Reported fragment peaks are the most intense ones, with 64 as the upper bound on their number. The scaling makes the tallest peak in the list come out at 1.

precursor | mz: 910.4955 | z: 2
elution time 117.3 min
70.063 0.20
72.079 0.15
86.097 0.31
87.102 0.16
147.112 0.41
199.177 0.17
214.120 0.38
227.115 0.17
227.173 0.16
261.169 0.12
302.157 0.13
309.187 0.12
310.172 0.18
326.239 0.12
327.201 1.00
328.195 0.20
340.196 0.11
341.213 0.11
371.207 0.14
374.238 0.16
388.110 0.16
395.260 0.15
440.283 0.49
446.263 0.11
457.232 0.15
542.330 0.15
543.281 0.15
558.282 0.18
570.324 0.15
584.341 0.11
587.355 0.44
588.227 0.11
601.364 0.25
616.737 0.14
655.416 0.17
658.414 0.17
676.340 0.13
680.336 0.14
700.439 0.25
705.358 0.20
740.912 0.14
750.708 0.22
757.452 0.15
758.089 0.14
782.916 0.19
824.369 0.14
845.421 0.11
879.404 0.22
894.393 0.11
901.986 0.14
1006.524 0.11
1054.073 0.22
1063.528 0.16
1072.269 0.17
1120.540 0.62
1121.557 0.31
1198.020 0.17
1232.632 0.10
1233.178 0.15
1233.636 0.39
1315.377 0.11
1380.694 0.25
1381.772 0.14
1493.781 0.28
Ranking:
#1 VNLLFLGGGMIFTFYK | 99%
Calculated mass: 1818.9742 Da | Precursor error: +1.2 ppm | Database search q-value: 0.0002 | Source protein: Phosphoglycerate kinase (L484_003013, W9QWX1) | Observed mass: 1818.976 Da | Stretches of unproven order: V1-N2, G9-I11, T13-F14
Ion assignments: y1 +K (147.112) | y2 +Y (310.172) | y4 +TF (558.282) | y5 +F (705.358) | y8 +GMI (1006.524) | y9 +G (1063.528) | y10 +G (1120.540) | y11 +L (1233.636) | y12 +F (1380.694) | y13 +L (1493.781) | b2 +VN (214.120) | b3 +L (327.201) | b4 +L (440.283) | b5 +F (587.355) | b6 +L (700.439) | b7 +G (757.452) | b3-H2O (309.187) | b5-NH3 (570.324) | prec-NH3(2+) (901.986) | int LL (227.173) | imm. V (72.079) | imm. L/I (86.097)

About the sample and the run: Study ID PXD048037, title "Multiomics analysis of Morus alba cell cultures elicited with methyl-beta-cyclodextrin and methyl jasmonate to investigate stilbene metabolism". The sample was sourced from Morus alba. The sample: material: suspension culture cells; extract: total protein, phenol extraction, tryptic digest; time: 72 h. The digest was prepared with trypsin. Instrument = 6550 iFunnel Q-TOF LC/MS; fragmentation = CID.